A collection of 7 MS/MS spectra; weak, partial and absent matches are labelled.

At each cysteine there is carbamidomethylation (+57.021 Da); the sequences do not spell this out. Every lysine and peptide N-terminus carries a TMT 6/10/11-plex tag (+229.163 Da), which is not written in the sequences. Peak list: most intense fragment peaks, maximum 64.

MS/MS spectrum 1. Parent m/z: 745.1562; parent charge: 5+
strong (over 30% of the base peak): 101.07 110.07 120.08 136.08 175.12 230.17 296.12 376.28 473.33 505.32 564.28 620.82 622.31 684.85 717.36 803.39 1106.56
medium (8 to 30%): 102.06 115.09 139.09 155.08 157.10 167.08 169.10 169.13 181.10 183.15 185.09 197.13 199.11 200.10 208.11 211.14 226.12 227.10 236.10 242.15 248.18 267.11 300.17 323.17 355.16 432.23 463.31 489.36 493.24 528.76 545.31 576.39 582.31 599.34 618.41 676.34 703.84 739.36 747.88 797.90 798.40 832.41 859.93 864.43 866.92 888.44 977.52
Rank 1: unassigned

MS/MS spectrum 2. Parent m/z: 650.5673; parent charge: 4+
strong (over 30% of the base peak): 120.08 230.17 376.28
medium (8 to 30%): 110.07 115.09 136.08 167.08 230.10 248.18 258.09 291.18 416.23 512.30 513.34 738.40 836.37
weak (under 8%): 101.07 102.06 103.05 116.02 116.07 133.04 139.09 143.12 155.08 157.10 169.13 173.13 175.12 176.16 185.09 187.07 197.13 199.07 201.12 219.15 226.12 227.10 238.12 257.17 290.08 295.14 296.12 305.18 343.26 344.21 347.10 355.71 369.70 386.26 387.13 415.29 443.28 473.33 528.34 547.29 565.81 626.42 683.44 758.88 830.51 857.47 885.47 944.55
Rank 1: NVS[+79.9663]PEFVPCEGEGGFGLHK picked at isotope +1 (confident)
Modified residues: phosphorylation on S3
Calculated mass: 2597.2391 Da
Taxon: Homo sapiens
Order not fixed by the main ion series: S3-E5, F6-V7, P8-E10, G11-E12
Ions assigned:
- y1, 376.28
- y2, 513.34
- y2++, 257.17
- y3, 626.42
- y4, 683.44
- y5, 830.51
- y7, 944.55
- y9++, 565.81
- y12++, 758.88
- b1, 344.21
- b2, 443.28
- b5, 836.37
- b3-H3PO4, 512.30
- b5-H3PO4, 738.40
- b6-H3PO4, 885.47
- a2, 415.29
- int(VP-CO), 169.13
- int(EG), 187.07
- int(VP), 197.13
- int(PE), 227.10
- int(PC-CO), 230.10
- int(PC), 258.09
- int(CE), 290.08
- int(CEG), 347.10
- int(PCE), 387.13
- imm(E), 102.06
- imm(H), 110.07
- imm(F), 120.08
- imm(C(cam)), 133.04
- cleaved tag, 230.17

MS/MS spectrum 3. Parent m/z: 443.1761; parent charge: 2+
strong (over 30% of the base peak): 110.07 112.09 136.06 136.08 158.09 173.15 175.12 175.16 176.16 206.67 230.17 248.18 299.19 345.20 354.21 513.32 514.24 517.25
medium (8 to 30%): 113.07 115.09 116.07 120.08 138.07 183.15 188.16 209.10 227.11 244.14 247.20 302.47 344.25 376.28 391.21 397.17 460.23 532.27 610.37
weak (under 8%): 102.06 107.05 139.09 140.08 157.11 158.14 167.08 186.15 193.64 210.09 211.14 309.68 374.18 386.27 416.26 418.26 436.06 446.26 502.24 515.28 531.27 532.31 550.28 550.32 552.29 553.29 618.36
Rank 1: unassigned

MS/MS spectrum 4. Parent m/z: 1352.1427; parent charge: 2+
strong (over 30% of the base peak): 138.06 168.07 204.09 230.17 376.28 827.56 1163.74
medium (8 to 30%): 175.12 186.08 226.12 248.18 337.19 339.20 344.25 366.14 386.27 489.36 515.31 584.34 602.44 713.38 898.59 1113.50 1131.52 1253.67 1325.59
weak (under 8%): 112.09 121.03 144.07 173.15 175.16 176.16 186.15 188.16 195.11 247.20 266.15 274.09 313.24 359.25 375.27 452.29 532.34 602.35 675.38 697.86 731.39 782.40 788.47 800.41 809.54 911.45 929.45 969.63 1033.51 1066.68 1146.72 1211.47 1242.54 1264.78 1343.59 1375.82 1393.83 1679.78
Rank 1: no confident match

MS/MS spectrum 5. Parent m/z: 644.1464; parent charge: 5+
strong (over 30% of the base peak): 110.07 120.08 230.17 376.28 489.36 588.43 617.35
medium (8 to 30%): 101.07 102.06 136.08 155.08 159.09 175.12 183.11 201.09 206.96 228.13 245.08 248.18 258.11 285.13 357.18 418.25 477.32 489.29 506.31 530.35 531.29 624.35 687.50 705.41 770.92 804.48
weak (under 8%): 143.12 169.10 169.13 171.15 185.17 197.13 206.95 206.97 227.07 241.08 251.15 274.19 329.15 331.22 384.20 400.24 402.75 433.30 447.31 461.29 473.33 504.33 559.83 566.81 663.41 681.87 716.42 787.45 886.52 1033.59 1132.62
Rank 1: TSAQVAVFHLQEIAEDELARDWTK picked at isotope +1 (confident)
Modified residues: only the fixed ones
Calculated mass: 3214.7028 Da
Taxon: Homo sapiens
Order not fixed by the main ion series: H9-E12, I13-E15, L18-D21
Ions assigned:
- y1, 376.28
- y2, 477.32
- y3, 663.41
- y7++, 559.83
- y8++, 624.35
- y9++, 681.87
- b1, 331.22
- b2, 418.25
- b3, 489.29
- b4, 617.35
- b5, 716.42
- b6, 787.45
- b7, 886.52
- b8, 1033.59
- b12++, 770.92
- b2-H2O, 400.24
- a3, 461.29
- int(AE), 201.09
- int(ED-H2O), 227.07
- int(QV), 228.13
- int(ED), 245.08
- int(HL), 251.15
- int(QE), 258.11
- int(FH), 285.13
- int(VFH), 384.20
- imm(Q), 101.07
- imm(E), 102.06
- imm(H), 110.07
- imm(F), 120.08
- imm(W), 159.09
- cleaved tag, 230.17

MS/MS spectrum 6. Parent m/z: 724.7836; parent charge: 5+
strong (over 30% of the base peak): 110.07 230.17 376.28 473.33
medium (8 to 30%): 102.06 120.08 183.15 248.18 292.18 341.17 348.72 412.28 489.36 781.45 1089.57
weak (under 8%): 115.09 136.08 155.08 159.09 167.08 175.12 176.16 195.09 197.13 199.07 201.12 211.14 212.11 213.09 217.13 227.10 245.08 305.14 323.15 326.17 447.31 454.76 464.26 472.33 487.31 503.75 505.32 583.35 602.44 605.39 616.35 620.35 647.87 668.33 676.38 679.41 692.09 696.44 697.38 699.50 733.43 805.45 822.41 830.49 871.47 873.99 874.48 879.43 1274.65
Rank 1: no confident match

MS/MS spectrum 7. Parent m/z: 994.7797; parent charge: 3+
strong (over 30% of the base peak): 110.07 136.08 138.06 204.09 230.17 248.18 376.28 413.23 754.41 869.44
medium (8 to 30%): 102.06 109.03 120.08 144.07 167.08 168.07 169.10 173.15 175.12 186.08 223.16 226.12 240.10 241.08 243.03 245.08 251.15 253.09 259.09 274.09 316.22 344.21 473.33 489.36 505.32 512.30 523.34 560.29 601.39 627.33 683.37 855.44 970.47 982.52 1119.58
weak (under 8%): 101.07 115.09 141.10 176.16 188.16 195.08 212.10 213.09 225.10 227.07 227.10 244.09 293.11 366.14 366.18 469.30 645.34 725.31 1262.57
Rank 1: none found

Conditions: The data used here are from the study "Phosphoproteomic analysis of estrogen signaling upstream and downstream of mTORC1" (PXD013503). The sample derives from Homo sapiens. Measured on Q Exactive.